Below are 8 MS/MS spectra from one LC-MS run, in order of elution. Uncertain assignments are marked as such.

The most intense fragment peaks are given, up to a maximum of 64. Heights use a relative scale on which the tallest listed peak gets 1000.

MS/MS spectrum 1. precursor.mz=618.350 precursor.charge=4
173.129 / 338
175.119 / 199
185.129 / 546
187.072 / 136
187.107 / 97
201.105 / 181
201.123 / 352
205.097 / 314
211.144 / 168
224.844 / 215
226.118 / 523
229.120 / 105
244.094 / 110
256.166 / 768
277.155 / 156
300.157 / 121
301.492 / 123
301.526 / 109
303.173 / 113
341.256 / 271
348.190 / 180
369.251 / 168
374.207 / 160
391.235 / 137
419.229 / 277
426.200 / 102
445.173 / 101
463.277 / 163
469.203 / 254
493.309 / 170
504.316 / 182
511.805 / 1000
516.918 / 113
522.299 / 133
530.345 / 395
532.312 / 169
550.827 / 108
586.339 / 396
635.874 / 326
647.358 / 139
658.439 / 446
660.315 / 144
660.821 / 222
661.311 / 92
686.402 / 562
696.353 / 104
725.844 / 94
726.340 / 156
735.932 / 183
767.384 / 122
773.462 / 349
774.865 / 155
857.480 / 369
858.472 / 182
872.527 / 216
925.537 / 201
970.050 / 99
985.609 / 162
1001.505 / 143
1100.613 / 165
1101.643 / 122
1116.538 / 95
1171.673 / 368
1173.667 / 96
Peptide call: LAALYPQGGEVTVADLVGK(+58.01)GAVRK [favoured, 70%]
Neutral mass: 2469.371 Da
Peak annotations:
- b3, 256.166
- y13++, 686.402
- b2, 185.129
- y11++, 586.339
- y5, 530.345
- y17++, 857.480
- y11, 1171.673
- y7, 773.462
- y12++, 635.874
- int. AALY, 419.229
- a4, 341.256
- int. PQGGE, 469.203
- y8, 872.527
- y14++, 735.932
- a5, 504.316
- int. ALY, 348.190
- y9++, 493.309
- b5, 532.312
- b4, 369.251
- y9, 985.609
- int. LYP, 374.207
- y11+++, 391.235
- int. ADL, 300.157
- int. GGE, 244.094
- y10++, 550.827
- y19++, 970.050

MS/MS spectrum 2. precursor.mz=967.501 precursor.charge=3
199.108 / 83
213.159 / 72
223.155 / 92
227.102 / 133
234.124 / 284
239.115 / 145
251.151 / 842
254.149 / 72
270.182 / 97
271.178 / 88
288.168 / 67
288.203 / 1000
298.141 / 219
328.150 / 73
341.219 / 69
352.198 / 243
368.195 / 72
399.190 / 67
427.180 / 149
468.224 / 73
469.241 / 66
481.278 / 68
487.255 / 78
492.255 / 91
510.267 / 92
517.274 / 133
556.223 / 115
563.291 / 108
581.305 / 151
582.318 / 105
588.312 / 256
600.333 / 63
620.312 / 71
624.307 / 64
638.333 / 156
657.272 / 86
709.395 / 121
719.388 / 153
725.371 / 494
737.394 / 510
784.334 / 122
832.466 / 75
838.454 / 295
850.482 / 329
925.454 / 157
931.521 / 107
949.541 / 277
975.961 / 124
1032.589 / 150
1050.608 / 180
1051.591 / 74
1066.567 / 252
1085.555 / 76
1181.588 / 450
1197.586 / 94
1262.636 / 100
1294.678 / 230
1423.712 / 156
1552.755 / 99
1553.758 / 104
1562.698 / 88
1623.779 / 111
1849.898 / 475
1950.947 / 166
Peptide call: IHTSAAGVLVTPEAEEIDVEIHANDLR selected as M+1 [secure, 99%]
Mods: none; Neutral mass: 2899.481 Da (M+1 peak)
Peak annotations:
- y2, 288.203
- b2, 251.151
- b8, 737.394
- y6, 725.371
- y16, 1849.898
- y10, 1181.588
- b9, 850.482
- y7, 838.454
- b10, 949.541
- y5, 588.312
- y9, 1066.567
- b3, 352.198
- y11, 1294.678
- int. PEA, 298.141
- b11, 1050.608
- y17, 1950.947
- y16++, 925.454
- y12, 1423.712
- b7, 638.333
- b8-H2O, 719.388
- b6, 581.305
- b11-H2O, 1032.589
- int. PEAE, 427.180
- int. HT, 239.115
- int. PE, 227.102
- y4, 517.274
- a8, 709.395
- int. PEAEE, 556.223
- y14, 1623.779
- b6-H2O, 563.291
- y13 M+1, 1553.758
- y13, 1552.755
- int. GVL, 270.182
- a2, 223.155
- b5, 510.267
- b5-H2O, 492.255
- y2-NH3, 271.178
- int. TP, 199.108
- b9-H2O, 832.466
- int. TPE, 328.150
- int. VL, 213.159
- b7-H2O, 620.312
- int. AGVL, 341.219
- int. TPEA, 399.190

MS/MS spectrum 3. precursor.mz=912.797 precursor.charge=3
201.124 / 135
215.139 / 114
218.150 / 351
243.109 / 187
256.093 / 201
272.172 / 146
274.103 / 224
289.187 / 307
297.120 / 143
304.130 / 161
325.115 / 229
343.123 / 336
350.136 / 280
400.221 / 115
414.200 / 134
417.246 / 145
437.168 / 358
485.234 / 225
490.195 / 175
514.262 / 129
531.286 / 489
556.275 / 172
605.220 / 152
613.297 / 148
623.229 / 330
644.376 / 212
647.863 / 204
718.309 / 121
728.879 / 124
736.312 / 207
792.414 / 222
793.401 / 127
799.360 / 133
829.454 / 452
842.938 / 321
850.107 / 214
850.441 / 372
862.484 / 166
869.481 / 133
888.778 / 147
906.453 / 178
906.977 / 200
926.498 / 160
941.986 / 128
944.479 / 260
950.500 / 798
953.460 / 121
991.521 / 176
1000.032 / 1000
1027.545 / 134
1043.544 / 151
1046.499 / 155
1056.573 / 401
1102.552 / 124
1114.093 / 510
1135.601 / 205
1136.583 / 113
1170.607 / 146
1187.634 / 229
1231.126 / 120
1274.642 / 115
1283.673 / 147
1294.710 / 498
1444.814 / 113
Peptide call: ADSSFDIVSKVERQEVDNALNQAAK selected as M+2 [secure, 99%]
Mods: none; Neutral mass: 2735.369 Da (M+2 peak)
Peak annotations:
- y18++, 1000.032
- y17++, 950.500
- y20++, 1114.093
- y5, 531.286
- y8, 829.454
- y19++, 1056.573
- y23+++ M+1, 850.441
- int. DSSF, 437.168
- y2, 218.150
- b4-H2O, 343.123
- b6, 623.229
- y15++, 842.938
- y3, 289.187
- int. SFD, 350.136
- y9, 944.479
- y21++, 1187.634
- b3, 274.103
- y23+++, 850.107
- y6, 644.376
- b7, 736.312
- b3-H2O, 256.093
- y16++, 906.977
- int. NQ, 243.109
- parent-NH3+++, 906.453
- y18-NH3++, 991.521
- b5-H2O, 490.195
- b6-H2O, 605.220
- y10, 1043.544
- y4, 417.246
- y2-NH3, 201.124
- int. DNAL, 414.200
- y5-NH3, 514.262
- y17-NH3++, 941.986
- y14++, 793.401
- y13++, 728.879
- b20++, 1102.552
- b7-H2O, 718.309
- b17++, 953.460
- y22++, 1231.126
- y4-NH3, 400.221
- y23++, 1274.642

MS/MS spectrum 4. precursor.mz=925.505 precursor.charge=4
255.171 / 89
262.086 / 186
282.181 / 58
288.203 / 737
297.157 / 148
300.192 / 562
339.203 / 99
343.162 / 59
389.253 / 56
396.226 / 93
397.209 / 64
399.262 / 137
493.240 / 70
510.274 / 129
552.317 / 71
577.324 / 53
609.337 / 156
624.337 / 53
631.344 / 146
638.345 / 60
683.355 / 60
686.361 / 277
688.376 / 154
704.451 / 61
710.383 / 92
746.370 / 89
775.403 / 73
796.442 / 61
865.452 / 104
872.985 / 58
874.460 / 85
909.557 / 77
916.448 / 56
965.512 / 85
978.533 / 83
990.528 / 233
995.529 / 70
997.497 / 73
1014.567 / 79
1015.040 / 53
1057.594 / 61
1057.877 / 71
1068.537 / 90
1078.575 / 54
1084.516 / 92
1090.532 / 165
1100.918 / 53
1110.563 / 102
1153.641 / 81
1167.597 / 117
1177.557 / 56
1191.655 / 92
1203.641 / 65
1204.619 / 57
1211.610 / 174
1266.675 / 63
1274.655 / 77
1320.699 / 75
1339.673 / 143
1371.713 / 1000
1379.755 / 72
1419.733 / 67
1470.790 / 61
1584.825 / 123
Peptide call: SIVVEGGVISDHKGINLPGAAVNVPALSEKDVEDLR selected as M+1 [probable, 90%]
Mods: none; Neutral mass: 3697.991 Da (M+1 peak)
Peak annotations:
- y12, 1371.713
- y2, 288.203
- b3, 300.192
- y12++, 686.361
- y19++, 990.528
- y9, 1090.532
- y17+++, 609.337
- int. PGAA, 297.157
- y5, 631.344
- b4, 399.262
- y14, 1584.825
- int. LPGA, 339.203
- int. PGAAV, 396.226
- y6, 746.370
- y7, 874.460
- y11, 1274.655
- y10, 1203.641
- y13, 1470.790
- b22++, 1057.594
- int. VEGG, 343.162
- b3-H2O, 282.181
- b7-H2O, 624.337

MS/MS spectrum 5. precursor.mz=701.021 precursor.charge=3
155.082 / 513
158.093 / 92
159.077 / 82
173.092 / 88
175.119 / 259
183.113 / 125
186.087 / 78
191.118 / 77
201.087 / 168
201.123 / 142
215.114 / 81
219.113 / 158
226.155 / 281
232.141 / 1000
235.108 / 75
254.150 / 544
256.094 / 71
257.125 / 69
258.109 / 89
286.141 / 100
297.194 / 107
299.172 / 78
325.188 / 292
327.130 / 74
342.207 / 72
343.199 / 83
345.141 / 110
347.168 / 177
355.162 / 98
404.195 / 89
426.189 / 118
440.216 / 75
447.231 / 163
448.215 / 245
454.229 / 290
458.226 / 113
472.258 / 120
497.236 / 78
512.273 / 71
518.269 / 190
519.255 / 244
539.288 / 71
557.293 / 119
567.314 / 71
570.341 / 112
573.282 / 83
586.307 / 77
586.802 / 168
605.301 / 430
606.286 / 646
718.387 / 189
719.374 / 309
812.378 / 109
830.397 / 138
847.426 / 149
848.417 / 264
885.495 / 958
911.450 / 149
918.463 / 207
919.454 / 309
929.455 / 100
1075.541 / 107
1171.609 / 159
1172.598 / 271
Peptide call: LSAADVADSVPGVAELSATN(+0.98)GR [secure, 99%]
Mods: deamidation on N20; Neutral mass: 2100.041 Da
Peak annotations:
- y2, 232.141
- y6, 606.286
- b3-H2O, 254.150
- int. PG, 155.082
- y7, 719.374
- y9, 919.454
- b4-H2O, 325.188
- int. PGVAE, 454.229
- y12, 1172.598
- y8, 848.417
- y1, 175.119
- y4, 448.215
- y5, 519.255
- y3, 347.168
- y12++, 586.802
- int. AE, 201.087
- b10-H2O, 911.450
- b2, 201.123
- b9, 830.397
- b2-H2O, 183.113
- b6, 557.293
- b5, 458.226
- int. SAAD, 345.141
- b9-H2O, 812.378
- y11, 1075.541
- int. ADV, 286.141
- b10, 929.455
- y1-NH3, 158.093
- int. AAD, 258.109
- int. AT, 173.092
- b4, 343.199
- int. SA, 159.077
- y2-NH3, 215.114
- b5-H2O, 440.216
- int. PGVAEL, 567.314
- b6-H2O, 539.288

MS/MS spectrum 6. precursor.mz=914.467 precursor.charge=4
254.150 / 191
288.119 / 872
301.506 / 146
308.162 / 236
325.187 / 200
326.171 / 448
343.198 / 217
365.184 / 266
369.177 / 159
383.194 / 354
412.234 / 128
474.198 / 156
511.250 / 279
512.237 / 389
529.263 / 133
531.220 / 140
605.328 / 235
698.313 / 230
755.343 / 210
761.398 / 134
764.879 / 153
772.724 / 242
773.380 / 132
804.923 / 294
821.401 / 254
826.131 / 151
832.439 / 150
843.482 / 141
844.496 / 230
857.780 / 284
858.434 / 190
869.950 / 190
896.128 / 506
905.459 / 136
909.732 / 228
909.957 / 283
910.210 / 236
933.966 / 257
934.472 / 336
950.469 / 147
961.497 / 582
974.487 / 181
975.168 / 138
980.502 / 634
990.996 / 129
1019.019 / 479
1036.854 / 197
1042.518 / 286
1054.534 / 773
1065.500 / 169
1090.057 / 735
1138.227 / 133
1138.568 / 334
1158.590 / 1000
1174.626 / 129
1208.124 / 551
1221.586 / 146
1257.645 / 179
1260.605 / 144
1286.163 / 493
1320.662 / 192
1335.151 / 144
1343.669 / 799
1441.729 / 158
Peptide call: QITGEWGPVN(+0.98)GVVHAAGIEEGRNFSLLSETTVER selected as M+1 [favoured, 80%]; else QITGEWGPVNGVVHAAGIEEGRNFSLLSETTVER selected as M+2 [outside chance, 10%]
Deamidation and a 13C precursor both add about 1 Da.
Neutral mass: 3653.839 Da (M+1 peak)
Peak annotations (top candidate):
- y21++, 1158.590
- int. TGE, 288.119
- y25++, 1343.669
- y19++, 1054.534
- y20++, 1090.057
- y28+++, 980.502
- y27+++, 961.497
- y22++, 1208.124
- y25+++, 896.128
- y24++, 1286.163
- y18++, 1019.019
- b3-NH3, 326.171
- b5-NH3, 512.237
- b4-NH3, 383.194
- y8, 934.472
- y32+++ M+1, 1138.568
- y14++, 804.923
- y29+++, 1042.518
- y24+++, 857.780
- parent-NH3++++, 909.957
- b5-H2O, 511.250
- y16++, 933.966
- y7, 821.401
- y21+++, 772.724
- parent-NH3++++ M+1, 910.210
- y5, 605.328
- b6-NH3, 698.313
- b3, 343.198
- b7-NH3, 755.343
- b3-H2O, 325.187
- b13-H2O, 1320.662
- int. GPV, 254.150
- y23++, 1257.645
- b10-H2O, 1065.500
- int. GPVN(+0.98), 369.177
- y27++, 1441.729
- int. TGEW, 474.198
- b15-H2O++, 764.879
- b9-H2O, 950.469
- b12-H2O, 1221.586
- b24++, 1260.605
- y25-NH3++, 1335.151
- y32+++, 1138.227
- b5, 529.263

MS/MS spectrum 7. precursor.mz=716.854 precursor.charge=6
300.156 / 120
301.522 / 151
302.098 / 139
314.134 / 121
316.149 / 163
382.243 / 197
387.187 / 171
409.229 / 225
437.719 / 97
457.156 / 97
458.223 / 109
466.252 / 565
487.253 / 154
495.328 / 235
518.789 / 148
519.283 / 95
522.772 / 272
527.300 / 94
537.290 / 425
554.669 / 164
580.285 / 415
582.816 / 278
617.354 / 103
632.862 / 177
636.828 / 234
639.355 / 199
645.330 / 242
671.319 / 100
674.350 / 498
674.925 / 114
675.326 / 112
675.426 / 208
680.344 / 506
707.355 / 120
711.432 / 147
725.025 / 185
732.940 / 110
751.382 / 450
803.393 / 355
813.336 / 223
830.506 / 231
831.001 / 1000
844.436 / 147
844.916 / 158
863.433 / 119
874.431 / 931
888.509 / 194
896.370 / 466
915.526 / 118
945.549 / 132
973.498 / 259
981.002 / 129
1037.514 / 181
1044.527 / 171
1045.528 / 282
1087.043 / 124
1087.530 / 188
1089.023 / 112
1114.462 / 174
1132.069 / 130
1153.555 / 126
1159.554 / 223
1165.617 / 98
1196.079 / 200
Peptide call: TDPVGKLPSELDQLPDRDAEETAEWAASLDAVAEHAGPHR selected as M+2 [probable, 90%]
Mods: none; Neutral mass: 4295.080 Da (M+2 peak)
Peak annotations:
- y8, 874.431
- y4, 466.252
- y13++, 680.344
- y6, 674.350
- y15++, 751.382
- y5, 537.290
- y11++, 580.285
- y7, 803.393
- y10 M+1, 1045.528
- y10++, 522.772
- y9, 973.498
- int. PVGKL, 495.328
- y12++, 636.828
- y3, 409.229
- y11, 1159.554
- int. PVGK, 382.243
- int. ASLD, 387.187
- y10, 1044.527
- int. SLD, 316.149
- b16-NH3++, 844.916
- y9++, 487.253
- b16-H2O++, 844.436
- b21++, 1153.555
- b3, 314.134
- int. LDA, 300.156
- y14-NH3++, 707.355
- y8++, 437.719

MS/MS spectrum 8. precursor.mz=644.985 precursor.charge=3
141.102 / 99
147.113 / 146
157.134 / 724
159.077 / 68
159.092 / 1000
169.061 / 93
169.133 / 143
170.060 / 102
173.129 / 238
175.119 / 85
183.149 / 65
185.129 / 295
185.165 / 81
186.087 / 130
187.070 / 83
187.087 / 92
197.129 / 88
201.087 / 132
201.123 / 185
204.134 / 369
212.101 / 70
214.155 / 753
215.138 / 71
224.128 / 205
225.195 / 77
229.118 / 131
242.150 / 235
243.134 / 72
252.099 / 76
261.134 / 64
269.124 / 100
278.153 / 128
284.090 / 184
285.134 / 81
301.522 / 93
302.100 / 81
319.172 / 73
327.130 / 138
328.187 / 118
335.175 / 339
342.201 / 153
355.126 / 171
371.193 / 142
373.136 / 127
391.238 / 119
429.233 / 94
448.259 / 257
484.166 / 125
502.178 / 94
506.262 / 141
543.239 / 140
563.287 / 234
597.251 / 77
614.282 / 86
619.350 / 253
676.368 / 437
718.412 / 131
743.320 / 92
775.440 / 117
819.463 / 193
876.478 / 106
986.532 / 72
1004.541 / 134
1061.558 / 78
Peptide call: (+57.02)-ALEGDAEWGQTVLDLMK [favoured, 70%]
Neutral mass: 1931.933 Da
Peak annotations:
- W immonium, 159.092
- a2, 214.155
- y5, 619.350
- b2, 242.150
- y7, 819.463
- int. EGD-H2O, 284.090
- int. LDL, 342.201
- y1, 147.113
- b3, 371.193
- y4, 506.262
- b5, 543.239
- y9, 1004.541
- y6, 718.412
- y2, 278.153
- int. EGDA, 373.136
- y3, 391.238
- int. VLD, 328.187
- int. TVLD, 429.233
- b7, 743.320
- b6, 614.282
- int. EGD, 302.100
- y9-H2O, 986.532

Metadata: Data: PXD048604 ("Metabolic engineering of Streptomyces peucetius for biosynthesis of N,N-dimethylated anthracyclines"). Sampled organism(s): Streptomyces peucetius subsp. caesius. Digested with trypsin. Data were collected with HCD fragmentation on Q Exactive HF.